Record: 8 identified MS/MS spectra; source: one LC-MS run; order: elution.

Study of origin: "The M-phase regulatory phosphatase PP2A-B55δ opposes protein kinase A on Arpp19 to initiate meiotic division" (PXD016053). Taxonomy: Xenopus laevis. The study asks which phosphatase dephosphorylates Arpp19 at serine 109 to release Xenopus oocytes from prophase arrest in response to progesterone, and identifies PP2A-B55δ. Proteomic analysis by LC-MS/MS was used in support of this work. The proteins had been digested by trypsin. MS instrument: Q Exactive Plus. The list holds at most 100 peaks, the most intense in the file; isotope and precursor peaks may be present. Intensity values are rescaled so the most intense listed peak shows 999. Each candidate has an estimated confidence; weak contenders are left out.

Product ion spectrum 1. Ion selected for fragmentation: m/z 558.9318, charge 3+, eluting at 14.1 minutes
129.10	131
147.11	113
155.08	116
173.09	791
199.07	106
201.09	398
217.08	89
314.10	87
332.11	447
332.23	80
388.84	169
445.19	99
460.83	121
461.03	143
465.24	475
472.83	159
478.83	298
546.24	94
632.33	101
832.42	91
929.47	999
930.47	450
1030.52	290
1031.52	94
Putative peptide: AEDTDLTPAENADGKK (0.90)
Calculated monoisotopic mass: 1673.7744 Da; Bond coverage: 7 of 15
Fragment ions: {"129.10": "y1-18", "147.11": "y1", "173.09": "a2", "199.07": "internal DT-18", "201.09": "b2", "217.08": "internal DT", "314.10": "internal DTD-18", "332.11": "internal DTD", "332.23": "y3", "445.19": "internal DTDL", "465.24": "y9^2+", "632.33": "y6", "832.42": "y8", "929.47": "y9", "930.47": "y9 M+1", "1030.52": "y10", "1031.52": "y10 M+1"}

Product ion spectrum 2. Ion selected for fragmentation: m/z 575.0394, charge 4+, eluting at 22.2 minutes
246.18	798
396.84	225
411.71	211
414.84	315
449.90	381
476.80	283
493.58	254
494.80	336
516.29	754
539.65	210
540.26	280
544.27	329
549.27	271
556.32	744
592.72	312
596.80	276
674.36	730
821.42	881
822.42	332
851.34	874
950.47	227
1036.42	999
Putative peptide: RLTGQHETSSIHEFSAGVANR (0.90)
Calculated monoisotopic mass: 2296.1309 Da; Bond coverage: 8 of 20
Fragment ions: {"411.71": "b7^2+", "449.90": "b12^3+", "516.29": "y5", "540.26": "b10-18^2+", "544.27": "y10^2+", "549.27": "b10^2+", "556.32": "b5", "596.80": "b11-18^2+", "674.36": "y7", "821.42": "y8", "822.42": "y8 M+1", "950.47": "y9"}

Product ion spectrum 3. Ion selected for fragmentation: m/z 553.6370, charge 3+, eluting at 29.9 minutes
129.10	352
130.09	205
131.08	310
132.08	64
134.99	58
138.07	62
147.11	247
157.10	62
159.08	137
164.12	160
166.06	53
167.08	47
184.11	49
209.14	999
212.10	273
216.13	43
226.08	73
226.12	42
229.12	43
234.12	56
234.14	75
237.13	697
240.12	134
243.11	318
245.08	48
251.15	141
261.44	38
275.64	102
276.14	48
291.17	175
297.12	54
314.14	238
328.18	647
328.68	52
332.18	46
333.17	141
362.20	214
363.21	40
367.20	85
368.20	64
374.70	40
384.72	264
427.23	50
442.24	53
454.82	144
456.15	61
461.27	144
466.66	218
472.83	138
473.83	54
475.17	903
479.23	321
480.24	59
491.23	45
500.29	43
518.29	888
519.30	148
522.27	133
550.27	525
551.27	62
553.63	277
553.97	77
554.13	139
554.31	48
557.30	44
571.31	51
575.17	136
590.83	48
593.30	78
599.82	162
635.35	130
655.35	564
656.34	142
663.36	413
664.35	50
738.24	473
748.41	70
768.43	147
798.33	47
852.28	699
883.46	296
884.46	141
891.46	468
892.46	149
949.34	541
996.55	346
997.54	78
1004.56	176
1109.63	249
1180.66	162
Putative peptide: HVNQALLDLHGVAGSK (0.99)
Calculated monoisotopic mass: 1657.8900 Da; Bond coverage: 13 of 15
Fragment ions: {"129.10": "y1-18", "130.09": "y1-17", "147.11": "y1", "157.10": "internal GV", "209.14": "a2", "216.13": "y2-18", "229.12": "internal LD", "234.14": "y2", "237.13": "b2", "240.12": "b4^2+", "243.11": "internal NQ", "251.15": "internal LH", "275.64": "b5^2+", "276.14": "b5^2+ M+1", "291.17": "y3", "314.14": "internal NQA", "328.18": "y7^2+", "328.68": "y7^2+ M+1", "332.18": "b6^2+", "333.17": "b3-18", "362.20": "y4", "363.21": "y4 M+1", "384.72": "y8^2+", "427.23": "internal NQAL", "442.24": "y9^2+", "461.27": "y5", "479.23": "b4", "518.29": "y6", "519.30": "y6 M+1", "550.27": "b5", "551.27": "b5 M+1", "553.63": "parent^3+", "553.97": "parent^3+ M+1", "554.31": "parent^3+ M+2", "571.31": "b10^2+", "599.82": "b11^2+", "655.35": "y7", "663.36": "b6", "664.35": "b6 M+1", "768.43": "y8", "883.46": "y9", "884.46": "y9 M+1", "891.46": "b8", "892.46": "b8 M+1", "996.55": "y10", "997.54": "y10 M+1", "1004.56": "b9", "1109.63": "y11", "1180.66": "y12"}

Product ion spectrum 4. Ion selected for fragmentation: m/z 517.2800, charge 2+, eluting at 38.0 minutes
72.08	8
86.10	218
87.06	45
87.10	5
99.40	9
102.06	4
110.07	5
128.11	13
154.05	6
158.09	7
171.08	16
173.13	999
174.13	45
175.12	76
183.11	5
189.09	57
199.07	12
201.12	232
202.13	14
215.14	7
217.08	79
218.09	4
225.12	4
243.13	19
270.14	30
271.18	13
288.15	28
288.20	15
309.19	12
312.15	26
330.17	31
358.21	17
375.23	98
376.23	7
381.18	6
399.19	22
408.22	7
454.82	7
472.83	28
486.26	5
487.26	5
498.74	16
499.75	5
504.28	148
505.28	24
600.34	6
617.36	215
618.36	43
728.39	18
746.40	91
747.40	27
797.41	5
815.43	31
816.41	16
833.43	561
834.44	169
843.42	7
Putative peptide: SLSELESLR (0.99)
Calculated monoisotopic mass: 1032.5451 Da; Bond coverage: 7 of 8
Fragment ions: {"86.10": "immonium L/I", "87.10": "immonium L/I M+1", "102.06": "immonium E", "158.09": "y1-17", "173.13": "a2", "174.13": "a2 M+1", "175.12": "y1", "183.11": "b2-18", "189.09": "internal SE-28", "199.07": "internal SE-18", "201.12": "b2", "202.13": "b2 M+1", "215.14": "internal EL-28", "217.08": "internal SE", "218.09": "internal SE M+1", "225.12": "internal EL-18", "243.13": "internal EL", "270.14": "b3-18", "271.18": "y2-17", "288.15": "b3", "288.20": "y2", "309.19": "y5^2+", "312.15": "internal LSE-18", "330.17": "internal LSE", "358.21": "y3-17", "375.23": "y3", "376.23": "y3 M+1", "399.19": "b4-18", "408.22": "y7-18^2+", "486.26": "y4-18", "504.28": "y4", "505.28": "y4 M+1", "617.36": "y5", "618.36": "y5 M+1", "728.39": "y6-18", "746.40": "y6", "747.40": "y6 M+1", "815.43": "y7-18", "816.41": "y7-17", "833.43": "y7", "834.44": "y7 M+1"}

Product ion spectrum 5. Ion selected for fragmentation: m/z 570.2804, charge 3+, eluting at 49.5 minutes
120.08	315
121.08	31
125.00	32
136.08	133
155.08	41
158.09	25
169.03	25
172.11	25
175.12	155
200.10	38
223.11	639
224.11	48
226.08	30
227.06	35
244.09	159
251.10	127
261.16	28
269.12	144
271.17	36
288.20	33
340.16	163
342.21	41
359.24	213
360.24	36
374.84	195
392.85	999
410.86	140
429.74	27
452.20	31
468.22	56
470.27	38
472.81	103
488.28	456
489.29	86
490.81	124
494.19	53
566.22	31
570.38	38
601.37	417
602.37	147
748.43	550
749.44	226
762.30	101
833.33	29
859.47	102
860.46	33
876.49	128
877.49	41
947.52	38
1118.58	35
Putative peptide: SYQDPGNAQFLEAIR (0.99)
Calculated monoisotopic mass: 1707.8216 Da; Bond coverage: 11 of 14
Fragment ions: {"120.08": "immonium F", "121.08": "immonium F M+1", "136.08": "immonium Y", "155.08": "internal PG", "158.09": "y1-17", "172.11": "internal AQ-28", "175.12": "y1", "200.10": "internal AQ", "223.11": "a2", "224.11": "a2 M+1", "244.09": "internal QD", "251.10": "b2", "261.16": "internal FL", "269.12": "internal PGN", "271.17": "y2-17", "288.20": "y2", "340.16": "internal PGNA", "342.21": "y3-17", "359.24": "y3", "429.74": "y7-18^2+", "468.22": "internal PGNAQ", "470.27": "y4-18", "488.28": "y4", "489.29": "y4 M+1", "494.19": "b4", "601.37": "y5", "602.37": "y5 M+1", "748.43": "y6", "749.44": "y6 M+1", "762.30": "b7", "833.33": "b8", "859.47": "y7-17", "860.46": "y7-17 M+1", "876.49": "y7", "877.49": "y7 M+1", "947.52": "y8", "1118.58": "y10"}

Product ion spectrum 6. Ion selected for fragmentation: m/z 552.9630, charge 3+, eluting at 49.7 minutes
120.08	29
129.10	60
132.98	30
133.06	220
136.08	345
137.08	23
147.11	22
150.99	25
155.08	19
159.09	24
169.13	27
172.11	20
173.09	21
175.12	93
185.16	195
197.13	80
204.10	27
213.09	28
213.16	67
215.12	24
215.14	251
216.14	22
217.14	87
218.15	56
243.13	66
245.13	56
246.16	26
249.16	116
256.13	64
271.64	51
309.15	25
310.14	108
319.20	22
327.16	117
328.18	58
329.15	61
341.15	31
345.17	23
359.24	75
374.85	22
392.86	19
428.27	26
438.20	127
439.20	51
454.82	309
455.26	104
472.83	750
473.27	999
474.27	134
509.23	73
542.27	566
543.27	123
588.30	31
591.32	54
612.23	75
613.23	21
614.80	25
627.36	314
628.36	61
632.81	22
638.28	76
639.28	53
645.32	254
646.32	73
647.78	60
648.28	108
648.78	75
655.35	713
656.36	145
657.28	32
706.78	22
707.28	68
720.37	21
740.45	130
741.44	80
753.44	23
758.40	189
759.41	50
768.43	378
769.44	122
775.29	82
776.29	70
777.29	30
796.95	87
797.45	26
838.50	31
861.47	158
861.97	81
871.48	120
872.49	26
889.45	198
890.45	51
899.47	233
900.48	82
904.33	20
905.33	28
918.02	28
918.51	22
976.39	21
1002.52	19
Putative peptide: RGDVNLLMLGDPGTAK (0.99)
Calculated monoisotopic mass: 1655.8665 Da; Bond coverage: 11 of 15
Fragment ions: {"129.10": "y1-18", "147.11": "y1", "155.08": "internal PG", "173.09": "internal TA", "213.09": "internal DP", "217.14": "internal LM-28", "218.15": "y2", "245.13": "internal LM", "256.13": "internal PGT", "271.64": "b5^2+", "319.20": "y3", "327.16": "internal PGTA", "328.18": "b6^2+", "329.15": "b3", "455.26": "y5-18", "473.27": "y5", "474.27": "y5 M+1", "542.27": "b5", "543.27": "b5 M+1", "588.30": "y6", "627.36": "a6", "628.36": "a6 M+1", "645.32": "y7", "646.32": "y7 M+1", "655.35": "b6", "656.36": "b6 M+1", "720.37": "b14^2+", "758.40": "y8", "759.41": "y8 M+1", "768.43": "b7", "769.44": "b7 M+1", "871.48": "a8", "872.49": "a8 M+1", "889.45": "y9", "890.45": "y9 M+1", "899.47": "b8", "900.48": "b8 M+1", "1002.52": "y10"}

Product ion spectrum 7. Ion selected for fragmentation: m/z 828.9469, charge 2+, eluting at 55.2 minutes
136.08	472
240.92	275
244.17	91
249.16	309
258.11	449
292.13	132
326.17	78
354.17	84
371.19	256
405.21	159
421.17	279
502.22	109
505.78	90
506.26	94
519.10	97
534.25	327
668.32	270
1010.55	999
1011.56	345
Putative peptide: IYQEIPDINLDVPK (0.90)
Calculated monoisotopic mass: 1655.8770 Da; Bond coverage: 4 of 13
Fragment ions: {"136.08": "immonium Y", "244.17": "y2", "249.16": "a2", "258.11": "internal QE", "292.13": "internal YQ", "326.17": "internal IPD", "371.19": "internal QEI", "405.21": "b3", "421.17": "internal YQE", "505.78": "y9^2+", "506.26": "a4", "534.25": "b4", "668.32": "internal PDINLD", "1010.55": "y9", "1011.56": "y9 M+1"}

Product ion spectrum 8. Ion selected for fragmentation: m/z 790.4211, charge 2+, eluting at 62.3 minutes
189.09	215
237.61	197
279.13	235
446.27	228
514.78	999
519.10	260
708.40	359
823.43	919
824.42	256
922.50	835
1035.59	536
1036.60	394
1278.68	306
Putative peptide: STLNELVDYVAISR (0.99)
Calculated monoisotopic mass: 1578.8253 Da; Bond coverage: 7 of 13
Fragment ions: {"189.09": "b2", "446.27": "y4", "708.40": "y6", "823.43": "y7", "922.50": "y8", "1035.59": "y9", "1036.60": "y9 M+1", "1278.68": "y11"}